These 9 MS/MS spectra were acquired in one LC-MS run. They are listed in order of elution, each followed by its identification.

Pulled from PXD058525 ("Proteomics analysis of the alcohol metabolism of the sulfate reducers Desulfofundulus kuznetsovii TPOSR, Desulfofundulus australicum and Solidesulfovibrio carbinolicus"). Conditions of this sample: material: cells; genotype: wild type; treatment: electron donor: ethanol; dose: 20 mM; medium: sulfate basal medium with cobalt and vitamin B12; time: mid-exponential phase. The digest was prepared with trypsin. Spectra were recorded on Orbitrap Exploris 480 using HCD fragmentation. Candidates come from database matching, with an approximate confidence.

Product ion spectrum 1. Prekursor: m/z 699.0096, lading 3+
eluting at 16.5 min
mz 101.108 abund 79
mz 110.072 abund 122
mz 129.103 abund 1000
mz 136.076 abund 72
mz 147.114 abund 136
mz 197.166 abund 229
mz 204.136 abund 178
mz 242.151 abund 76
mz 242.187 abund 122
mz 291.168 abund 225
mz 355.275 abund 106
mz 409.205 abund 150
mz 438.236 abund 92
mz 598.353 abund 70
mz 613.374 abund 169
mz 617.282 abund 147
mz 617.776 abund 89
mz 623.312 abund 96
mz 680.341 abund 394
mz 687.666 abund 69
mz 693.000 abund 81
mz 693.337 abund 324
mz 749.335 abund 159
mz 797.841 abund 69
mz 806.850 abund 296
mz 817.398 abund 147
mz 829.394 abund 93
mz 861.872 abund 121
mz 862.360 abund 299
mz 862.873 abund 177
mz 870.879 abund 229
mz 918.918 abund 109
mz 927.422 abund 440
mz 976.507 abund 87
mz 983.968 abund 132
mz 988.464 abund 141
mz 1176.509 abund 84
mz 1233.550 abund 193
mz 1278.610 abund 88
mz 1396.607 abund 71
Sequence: KIIQDTYGGMGNHGGGAFSGK, 0.99
Chemical formula: C90H139N27O29S
Order taken from the database: G11-N12, G15-A17
Annotation: 101.11 [a1] | 110.07 [Imm-H] | 129.10 [y1-H2O] | 136.08 [Imm-Y] | 147.11 [y1] | 204.14 [y2] | 242.15 [internal IQ] | 242.19 [b2] | 291.17 [y3] | 355.28 [b3] | 409.21 [y9(2+)] | 438.24 [y4] | 598.35 [b5] | 617.28 [y14(2+)] | 623.31 [y7] | 680.34 [y8] | 693.00 [parent-H2O(3+)] | 693.34 [parent-NH3(3+)] | 749.34 [y16(2+)] | 797.84 [y17-H2O(2+)] | 806.85 [y17(2+)] | 817.40 [y9] | 829.39 [b17(2+)] | 861.87 [y18-H2O(2+)] | 862.36 [y18-NH3(2+)] | 870.88 [y18(2+)] | 918.92 [y19-NH3(2+)] | 927.42 [y19(2+)] | 976.51 [b9] | 983.97 [y20(2+)] | 988.46 [y11] | 1233.55 [y14] | 1278.61 [b12] | 1396.61 [y15]

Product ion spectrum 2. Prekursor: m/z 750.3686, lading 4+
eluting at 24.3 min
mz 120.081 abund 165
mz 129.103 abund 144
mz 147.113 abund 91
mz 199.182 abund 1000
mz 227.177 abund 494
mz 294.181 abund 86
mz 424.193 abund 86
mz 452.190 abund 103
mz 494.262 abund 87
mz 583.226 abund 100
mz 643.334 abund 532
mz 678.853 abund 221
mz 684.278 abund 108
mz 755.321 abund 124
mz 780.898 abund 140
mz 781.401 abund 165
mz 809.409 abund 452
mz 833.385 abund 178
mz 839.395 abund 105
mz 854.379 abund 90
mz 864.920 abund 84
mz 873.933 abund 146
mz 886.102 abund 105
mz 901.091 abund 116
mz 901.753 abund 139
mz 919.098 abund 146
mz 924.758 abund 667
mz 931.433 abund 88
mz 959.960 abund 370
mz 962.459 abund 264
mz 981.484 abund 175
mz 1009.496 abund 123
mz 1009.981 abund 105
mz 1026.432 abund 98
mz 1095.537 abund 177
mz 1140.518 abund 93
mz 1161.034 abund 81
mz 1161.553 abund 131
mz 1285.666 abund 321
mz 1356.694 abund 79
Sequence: ILAADGHMTAVGDEGGFAPNLKSHDEAFK, 0.99
Chemical formula: C131H200N36O43S
Order taken from the database: A4-H7, T9-A10, E14-G15, G16-F17, P19-K22, S23-D25, E26-A27
Annotation: 120.08 [Imm-F] | 129.10 [y1-H2O] | 147.11 [y1] | 199.18 [a2] | 227.18 [b2] | 294.18 [y2] | 494.26 [y4] | 643.33 [y11(2+)] | 678.85 [y12(2+)] | 780.90 [y14(2+)] | 781.40 [y14(2+) isotope] | 809.41 [b8] | 833.39 [y7] | 864.92 [y16-H2O(2+)] | 873.93 [y16(2+)] | 901.09 [y26(3+)] | 924.76 [y27(3+)] | 931.43 [y17(2+)] | 959.96 [y18(2+)] | 962.46 [y28(3+)] | 981.48 [b10] | 1009.50 [y19(2+)] | 1095.54 [y21(2+)] | 1161.03 [y22(2+)] | 1285.67 [y11] | 1356.69 [y12]

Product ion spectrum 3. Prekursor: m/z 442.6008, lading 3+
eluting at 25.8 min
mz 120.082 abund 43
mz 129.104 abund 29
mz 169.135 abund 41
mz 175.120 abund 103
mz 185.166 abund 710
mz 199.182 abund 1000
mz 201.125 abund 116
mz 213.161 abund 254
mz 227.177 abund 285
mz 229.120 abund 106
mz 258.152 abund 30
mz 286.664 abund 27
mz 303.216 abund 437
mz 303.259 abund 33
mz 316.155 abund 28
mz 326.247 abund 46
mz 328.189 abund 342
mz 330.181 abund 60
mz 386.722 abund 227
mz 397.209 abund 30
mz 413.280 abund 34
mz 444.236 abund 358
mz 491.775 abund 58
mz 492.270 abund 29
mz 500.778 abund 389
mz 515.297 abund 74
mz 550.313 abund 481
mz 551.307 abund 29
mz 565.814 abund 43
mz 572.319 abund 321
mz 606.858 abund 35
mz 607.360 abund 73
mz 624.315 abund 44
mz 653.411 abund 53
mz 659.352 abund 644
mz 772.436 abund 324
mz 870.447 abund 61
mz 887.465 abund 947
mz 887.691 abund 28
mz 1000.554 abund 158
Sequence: LIVIDLSGPDKR, 0.99
Chemical formula: C59H104N16O18
Order taken from the database: P9-D10
Annotation: 175.12 [y1] | 185.17 [internal IV-CO] | 199.18 [a2] | 201.13 [internal LS] | 213.16 [internal IV] | 227.18 [b2] | 229.12 [internal ID] | 258.15 [y4(2+)] | 286.66 [y5(2+)] | 303.22 [y2] | 316.16 [internal DLS] | 326.25 [b3] | 328.19 [internal VID] | 330.18 [y6(2+)] | 386.72 [y7(2+)] | 444.24 [y8(2+)] | 491.78 [y9-H2O(2+)] | 492.27 [y9-NH3(2+)] | 500.78 [y9(2+)] | 515.30 [y4] | 550.31 [y10(2+)] | 572.32 [y5] | 606.86 [y11(2+)] | 659.35 [y6] | 772.44 [y7] | 887.47 [y8] | 1000.55 [y9]

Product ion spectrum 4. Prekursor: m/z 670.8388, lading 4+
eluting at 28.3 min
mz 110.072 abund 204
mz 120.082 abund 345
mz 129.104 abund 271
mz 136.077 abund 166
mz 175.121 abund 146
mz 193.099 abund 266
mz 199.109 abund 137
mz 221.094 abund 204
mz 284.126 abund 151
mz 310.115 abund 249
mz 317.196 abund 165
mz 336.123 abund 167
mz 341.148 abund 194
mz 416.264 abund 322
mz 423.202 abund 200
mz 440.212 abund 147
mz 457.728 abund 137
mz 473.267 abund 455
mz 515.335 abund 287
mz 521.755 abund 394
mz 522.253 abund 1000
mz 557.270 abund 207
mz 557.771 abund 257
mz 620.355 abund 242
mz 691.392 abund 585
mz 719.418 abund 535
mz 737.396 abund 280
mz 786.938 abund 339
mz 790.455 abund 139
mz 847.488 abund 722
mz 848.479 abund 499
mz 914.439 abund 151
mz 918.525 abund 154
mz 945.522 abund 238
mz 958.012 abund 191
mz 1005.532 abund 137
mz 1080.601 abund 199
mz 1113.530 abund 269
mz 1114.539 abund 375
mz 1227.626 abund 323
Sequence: DGHIVWMSHGDKVMAAPEGFVVAAR, 0.90
Chemical formula: C119H182N34O33S2
Order taken from the database: D1-H3, V5-A16, G19-F20
Annotation: 110.07 [Imm-H] | 120.08 [Imm-F] | 175.12 [y1] | 284.13 [internal PEG] | 310.12 [b3] | 317.20 [y3] | 416.26 [y4] | 423.20 [b4] | 473.27 [y9(2+)] | 515.34 [y5] | 719.42 [y7] | 848.48 [y8] | 945.52 [y9]

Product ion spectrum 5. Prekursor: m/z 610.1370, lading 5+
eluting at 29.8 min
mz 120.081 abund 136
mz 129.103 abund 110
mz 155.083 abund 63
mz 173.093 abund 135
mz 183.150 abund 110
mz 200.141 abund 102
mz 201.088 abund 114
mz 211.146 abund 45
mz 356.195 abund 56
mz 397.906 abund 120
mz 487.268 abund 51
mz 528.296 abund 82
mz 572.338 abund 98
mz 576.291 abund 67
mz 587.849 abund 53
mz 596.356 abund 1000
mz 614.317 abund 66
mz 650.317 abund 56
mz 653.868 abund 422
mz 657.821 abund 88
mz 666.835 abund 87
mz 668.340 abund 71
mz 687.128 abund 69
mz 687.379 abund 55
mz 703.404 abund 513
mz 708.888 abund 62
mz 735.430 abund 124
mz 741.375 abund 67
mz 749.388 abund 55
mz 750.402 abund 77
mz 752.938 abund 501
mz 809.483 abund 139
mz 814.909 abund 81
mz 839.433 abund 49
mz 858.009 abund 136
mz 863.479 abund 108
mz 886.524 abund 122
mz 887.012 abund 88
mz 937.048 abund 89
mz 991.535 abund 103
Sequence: AESKPTPQSTFTGPIVVDPITRIEGHLR, 0.90
Chemical formula: C135H220N38O42
Order taken from the database: A1-E2, S3-T6, S9-F11, P19-R28
Annotation: 120.08 [Imm-F] | 155.08 [internal GP] | 173.09 [a2] | 183.15 [internal PI-CO] | 201.09 [b2] | 211.15 [internal PI] | 356.20 [b7(2+)] | 397.91 [y10(3+)] | 572.34 [y15(3+)] | 587.85 [y10-NH3(2+)] | 596.36 [y10(2+)] | 614.32 [b6] | 653.87 [y11(2+)] | 657.82 [b13-H2O(2+)] | 666.84 [b13(2+)] | 703.40 [y12(2+)] | 752.94 [y13(2+)] | 809.48 [y14(2+)] | 839.43 [b8] | 858.01 [y15(2+)] | 863.48 [y7-NH3] | 886.52 [y16(2+)] | 937.05 [y17(2+)]

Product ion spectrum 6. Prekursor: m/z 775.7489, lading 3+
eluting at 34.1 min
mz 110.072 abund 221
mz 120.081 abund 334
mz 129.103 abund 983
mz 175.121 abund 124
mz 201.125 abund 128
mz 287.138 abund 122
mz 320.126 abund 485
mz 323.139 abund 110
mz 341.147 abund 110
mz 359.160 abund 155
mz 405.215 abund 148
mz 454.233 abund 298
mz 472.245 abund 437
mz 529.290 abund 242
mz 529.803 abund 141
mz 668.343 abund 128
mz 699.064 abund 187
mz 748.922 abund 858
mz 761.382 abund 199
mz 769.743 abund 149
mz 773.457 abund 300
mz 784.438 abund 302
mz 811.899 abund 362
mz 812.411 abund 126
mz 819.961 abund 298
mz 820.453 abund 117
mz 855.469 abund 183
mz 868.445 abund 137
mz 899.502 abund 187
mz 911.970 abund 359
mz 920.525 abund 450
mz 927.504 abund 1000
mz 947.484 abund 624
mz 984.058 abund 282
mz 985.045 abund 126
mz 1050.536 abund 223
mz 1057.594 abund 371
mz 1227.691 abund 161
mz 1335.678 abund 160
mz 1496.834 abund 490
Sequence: DDKLGSAAAPTAGLHFTEALLAR, 0.99
Chemical formula: C102H165N29O33
Order taken from the database: G5-S6, P10-A12, G13-L14, T17-A22
Annotation: 110.07 [Imm-H] | 120.08 [Imm-F] | 175.12 [y1] | 287.14 [internal GSAA] | 341.15 [b3-H2O] | 359.16 [b3] | 454.23 [b4-H2O] | 472.25 [b4] | 529.29 [y9(2+)] | 699.06 [y21(3+)] | 748.92 [y14(2+)] | 769.74 [parent-H2O(3+)] | 773.46 [y7] | 784.44 [y15(2+)] | 819.96 [y16(2+)] | 855.47 [y17(2+)] | 920.53 [y8] | 927.50 [y19(2+)] | 984.06 [y20(2+)] | 1057.59 [y9] | 1227.69 [y11] | 1496.83 [y14]

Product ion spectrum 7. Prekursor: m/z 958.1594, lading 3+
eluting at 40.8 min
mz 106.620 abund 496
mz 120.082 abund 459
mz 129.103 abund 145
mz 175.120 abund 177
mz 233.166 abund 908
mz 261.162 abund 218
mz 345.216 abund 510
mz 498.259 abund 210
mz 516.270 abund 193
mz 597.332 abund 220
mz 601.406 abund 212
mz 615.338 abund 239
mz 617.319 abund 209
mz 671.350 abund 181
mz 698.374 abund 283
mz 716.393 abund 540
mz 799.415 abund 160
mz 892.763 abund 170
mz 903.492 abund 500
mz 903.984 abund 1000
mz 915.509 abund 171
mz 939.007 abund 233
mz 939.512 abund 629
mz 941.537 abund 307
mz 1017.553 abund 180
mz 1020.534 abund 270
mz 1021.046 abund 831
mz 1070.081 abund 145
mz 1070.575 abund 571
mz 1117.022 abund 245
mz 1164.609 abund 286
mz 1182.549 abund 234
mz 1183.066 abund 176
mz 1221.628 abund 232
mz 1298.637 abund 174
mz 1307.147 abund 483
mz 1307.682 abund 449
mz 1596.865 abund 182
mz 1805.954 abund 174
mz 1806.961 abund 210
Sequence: FIGNGGGMVYAPLGPTHWATEDLSILR, 0.90
Chemical formula: C131H198N34O37S
Order taken from the database: F1-I2, G3-M8, P12-W18, A19-D22, L23-L26
Annotation: 120.08 [Imm-F] | 175.12 [y1] | 233.17 [a2] | 261.16 [b2] | 601.41 [y5] | 903.49 [y16(2+)] | 939.01 [y17(2+)] | 1017.55 [y9] | 1020.53 [y18(2+)] | 1070.08 [y19(2+)] | 1805.95 [y16] | 1806.96 [y16 isotope]

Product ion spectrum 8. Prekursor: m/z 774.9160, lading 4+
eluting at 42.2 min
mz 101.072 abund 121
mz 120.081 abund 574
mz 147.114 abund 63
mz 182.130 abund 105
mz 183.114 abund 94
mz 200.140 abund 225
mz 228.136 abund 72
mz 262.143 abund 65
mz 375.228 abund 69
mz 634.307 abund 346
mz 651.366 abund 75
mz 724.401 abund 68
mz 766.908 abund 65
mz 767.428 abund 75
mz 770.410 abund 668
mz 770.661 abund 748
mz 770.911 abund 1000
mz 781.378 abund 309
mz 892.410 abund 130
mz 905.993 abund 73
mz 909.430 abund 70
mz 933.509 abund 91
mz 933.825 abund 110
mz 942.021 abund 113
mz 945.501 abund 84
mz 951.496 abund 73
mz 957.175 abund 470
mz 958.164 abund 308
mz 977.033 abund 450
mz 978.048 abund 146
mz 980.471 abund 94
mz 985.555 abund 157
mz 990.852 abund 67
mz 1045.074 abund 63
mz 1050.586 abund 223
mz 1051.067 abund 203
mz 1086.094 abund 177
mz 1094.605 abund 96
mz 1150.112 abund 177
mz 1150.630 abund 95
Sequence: QVAGTLRLDLAQYRELAAFAQFGSDLDK, 0.90
Chemical formula: C138H218N38O43
Order taken from the database: Q1-V2, A3-A18, G23-D25
Annotation: 101.07 [a1] | 120.08 [Imm-F] | 147.11 [y1] | 200.14 [a2] | 228.14 [b2] | 262.14 [y2] | 375.23 [y3] | 634.31 [y6] | 770.41 [parent-H2O(4+)] | 770.66 [parent-NH3(4+)] | 770.91 [parent-NH3(4+) isotope] | 781.38 [y7] | 892.41 [y8-NH3] | 905.99 [b16-NH3(2+)] | 909.43 [y8] | 957.18 [y26(3+)] | 977.03 [b18-NH3(2+)] | 980.47 [y9] | 985.56 [b18(2+)] | 1086.09 [b20-NH3(2+)] | 1094.61 [b20(2+)] | 1150.11 [b21-NH3(2+)]

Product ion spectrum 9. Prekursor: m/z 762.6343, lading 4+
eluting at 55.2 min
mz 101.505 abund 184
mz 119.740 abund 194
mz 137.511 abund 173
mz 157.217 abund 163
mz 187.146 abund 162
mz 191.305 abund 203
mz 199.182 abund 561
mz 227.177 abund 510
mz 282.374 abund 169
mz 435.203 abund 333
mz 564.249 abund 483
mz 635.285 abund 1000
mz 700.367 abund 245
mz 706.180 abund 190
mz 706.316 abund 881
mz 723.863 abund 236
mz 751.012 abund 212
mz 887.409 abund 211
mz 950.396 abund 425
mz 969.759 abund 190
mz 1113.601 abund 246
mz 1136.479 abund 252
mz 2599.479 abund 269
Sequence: ILGMGDILTLIEKAQTDVDADEAAEMER, 0.90
Chemical formula: C128H215N33O48S2
Order taken from the database: G3-I7, L8-A20, D21-E22, M26-R28
Annotation: 199.18 [a2] | 227.18 [b2] | 435.20 [y3] | 564.25 [y4] | 635.29 [y5] | 700.37 [b7] | 706.32 [y6] | 950.40 [y8]